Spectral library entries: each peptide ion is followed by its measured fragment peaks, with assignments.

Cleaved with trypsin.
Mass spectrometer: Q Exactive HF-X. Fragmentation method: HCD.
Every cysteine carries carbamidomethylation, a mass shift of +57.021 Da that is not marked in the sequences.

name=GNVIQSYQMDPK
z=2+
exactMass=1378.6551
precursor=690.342
101.0727 | 12 <imm Q>
120.0825 | 7
129.1042 | 43 <y1-18>
130.0881 | 10 <y1-17>
136.0778 | 46 <imm Y>
147.1150 | 26 <y1>
155.0471 | 10 <b2-17>
169.0993 | 7
172.0741 | 88 <b2>
175.1214 | 14
182.0475 | 12
185.1670 | 9 <internal VI-28>
186.1262 | 10 <internal NV-28>
204.1373 | 9
207.1157 | 29
213.1624 | 8 <internal VI>
214.1204 | 15 <internal NV>
215.1419 | 10
217.0850 | 11
226.1224 | 15
226.1575 | 7 <y2-18>
235.1112 | 36
242.1534 | 8 <internal IQ>
243.1489 | 28 <a3>
244.1690 | 74 <y2>
248.1643 | 12
263.0733 | 12
271.1438 | 100 <b3>
319.2012 | 11
339.2089 | 15
359.1968 | 9 <y3>
384.2297 | 9 <b4>
385.0919 | 7
450.2525 | 11
462.2268 | 9
538.7690 | 23
584.3837 | 23
597.3281 | 11
625.2350 | 7
626.3686 | 7
647.3373 | 11
672.3582 | 7
680.8670 | 7
698.4293 | 19
725.3849 | 15
735.2840 | 8
736.4529 | 8
740.3835 | 12
746.8871 | 9
753.2856 | 14
781.3638 | 9 <y6>
796.4168 | 10
797.5032 | 19
866.3871 | 9
868.3950 | 37 <y7>
912.4692 | 7
924.4546 | 7
961.4737 | 11
979.4328 | 23 <y8-17>
996.4576 | 43 <y8>
1032.5867 | 9
1060.5477 | 8
1109.5442 | 24 <y9>
1131.5842 | 8
//
Posterior probability: 0.99